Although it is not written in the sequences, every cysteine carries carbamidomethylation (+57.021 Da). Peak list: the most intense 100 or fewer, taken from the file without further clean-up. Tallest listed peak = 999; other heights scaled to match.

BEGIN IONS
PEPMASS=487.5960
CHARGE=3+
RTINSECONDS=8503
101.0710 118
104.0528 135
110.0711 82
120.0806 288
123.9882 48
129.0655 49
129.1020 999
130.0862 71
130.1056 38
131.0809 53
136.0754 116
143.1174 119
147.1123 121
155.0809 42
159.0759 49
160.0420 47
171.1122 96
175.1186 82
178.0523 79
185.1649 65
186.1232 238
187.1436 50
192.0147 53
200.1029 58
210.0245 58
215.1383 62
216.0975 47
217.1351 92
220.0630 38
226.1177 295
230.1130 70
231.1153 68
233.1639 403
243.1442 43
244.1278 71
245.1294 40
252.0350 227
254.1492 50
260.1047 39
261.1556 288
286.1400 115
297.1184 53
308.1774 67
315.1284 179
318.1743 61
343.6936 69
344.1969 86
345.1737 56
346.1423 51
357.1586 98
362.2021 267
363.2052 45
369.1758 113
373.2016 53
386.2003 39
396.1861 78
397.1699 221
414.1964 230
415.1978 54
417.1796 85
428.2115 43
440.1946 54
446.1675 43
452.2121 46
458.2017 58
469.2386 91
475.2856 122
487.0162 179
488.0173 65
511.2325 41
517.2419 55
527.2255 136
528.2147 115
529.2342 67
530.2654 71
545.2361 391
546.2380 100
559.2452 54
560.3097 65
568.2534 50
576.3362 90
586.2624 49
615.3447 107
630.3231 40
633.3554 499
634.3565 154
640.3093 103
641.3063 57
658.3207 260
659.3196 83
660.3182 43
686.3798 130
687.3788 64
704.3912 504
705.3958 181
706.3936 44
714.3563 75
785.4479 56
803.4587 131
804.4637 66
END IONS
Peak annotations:
m/z 147.1123: y1
m/z 261.1556: y2
m/z 131.0809: y2²⁺
m/z 362.2021: y3
m/z 475.2856: y4
m/z 576.3362: y5
m/z 633.3554: y6
m/z 704.3912: y7
m/z 803.4587: y8
m/z 200.1029: b2
m/z 315.1284: b3
m/z 414.1964: b4
m/z 545.2361: b5
m/z 658.3207: b6
m/z 129.1020: y1-H2O
m/z 130.0862: y1-NH3
m/z 243.1442: y2-H2O
m/z 244.1278: y2-NH3
m/z 345.1737: y3-NH3
m/z 615.3447: y6-H2O
m/z 308.1774: y6-H2O²⁺
m/z 686.3798: y7-H2O
m/z 343.6936: y7-H2O²⁺
m/z 785.4479: y8-H2O
m/z 297.1184: b3-H2O
m/z 396.1861: b4-H2O
m/z 397.1699: b4-NH3
m/z 527.2255: b5-H2O
m/z 528.2147: b5-NH3
m/z 640.3093: b6-H2O
m/z 101.0710: a1
m/z 386.2003: a4
m/z 517.2419: a5
m/z 630.3231: a6
m/z 129.0655: internal-AG
m/z 143.1174: internal-VA-CO
m/z 159.0759: internal-GT
m/z 171.1122: internal-VA
m/z 187.1436: internal-TL-CO
m/z 215.1383: internal-TL
m/z 216.0975: internal-TN
m/z 217.1351: internal-MI-CO
m/z 230.1130: internal-AGT
m/z 231.1153: internal-VM
m/z 245.1294: internal-MI
m/z 286.1400: internal-ADV
m/z 344.1969: internal-VMI
m/z 346.1423: internal-DVM
m/z 417.1796: internal-ADVM
m/z 104.0528: imm(M)
m/z 130.1056: y1-H2O M+1
m/z 363.2052: y3 M+1
m/z 415.1978: b4 M+1
m/z 546.2380: b5 M+1
m/z 634.3565: y6 M+1
m/z 659.3196: b6 M+1
m/z 660.3182: b6 M+2
m/z 687.3788: y7-H2O M+1
m/z 705.3958: y7 M+1
m/z 706.3936: y7 M+2
m/z 804.4637: y8 M+1
Proposed peptides:
- QADVMIVAGTLTNK: 0.99
Monoisotopic mass: 1459.7705 Da | Share of listed intensity explained: 68% | Protein match: NADH dehydrogenase [ubiquinone] iron-sulfur protein 7, mitochondrial (Ndufs7, Q9DC70) | Taxon: Mus musculus | Neutral mass: 1459.766 Da

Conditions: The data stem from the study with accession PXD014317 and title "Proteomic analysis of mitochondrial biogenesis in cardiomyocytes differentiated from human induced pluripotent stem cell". Species listed for the study: Homo sapiens and Mus musculus. Sample conditions: material: heart; time: adult (90 days); extract: mitochondria-enriched protein extract. The protease used was trypsin. Note that the instrument was Q Exactive.